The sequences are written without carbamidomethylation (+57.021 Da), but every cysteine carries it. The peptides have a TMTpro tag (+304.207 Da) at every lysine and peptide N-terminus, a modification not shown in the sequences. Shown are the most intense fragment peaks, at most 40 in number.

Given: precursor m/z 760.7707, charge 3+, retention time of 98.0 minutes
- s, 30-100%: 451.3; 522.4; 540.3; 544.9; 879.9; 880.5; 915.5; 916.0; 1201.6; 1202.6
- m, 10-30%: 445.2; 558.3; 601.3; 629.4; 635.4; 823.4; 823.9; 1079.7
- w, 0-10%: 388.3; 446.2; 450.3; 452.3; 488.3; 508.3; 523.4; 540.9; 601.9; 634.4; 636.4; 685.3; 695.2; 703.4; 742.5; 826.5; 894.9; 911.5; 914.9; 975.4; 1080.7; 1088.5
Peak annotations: y1 +K 451.3, y2 +A 522.4, y3 +L 635.4, y5 +FE 911.5, y7 +PA 1079.7, y7 2+ 540.3, b3 +VTE 634.4, b6 +PDE 975.4, b7 +L 1088.5, b7 2+ 544.9, b8 +L 1201.6, b8 2+ 601.3, b10 2+ +PA 685.3, b12 2+ +FE 823.4, b13 2+ +L 879.9, b14 2+ +A 915.5, a4 703.4, y1 M+1 452.3, y2 M+1 523.4, y3 M+1 636.4, y7 M+1 1080.7, b8 M+1 1202.6
Best match: VTEPDELLPAFELAK
Match probability: 99%
Alternatives: none
Molecular formula: C93[13C]14H172N18[15N]4O31
Explained intensity: 70%
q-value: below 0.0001
Species: Streptomyces formicae
Precursor neutral mass: 2279.290 Da
Order not fixed by the main ion series: V1-E3, P4-E6, P9-A10, F11-E12

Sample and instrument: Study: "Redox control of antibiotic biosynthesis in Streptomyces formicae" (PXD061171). The sample under study is from Streptomyces formicae. Conditions of this sample: material: whole-cell biomass; medium: SFM agar; time: 5 days growth. The protein sample was treated with trypsin for digestion. Spectra were acquired by CID fragmentation; the instrument was Orbitrap Eclipse. Fragments were measured at unit resolution, so match them within 0.5 m/z.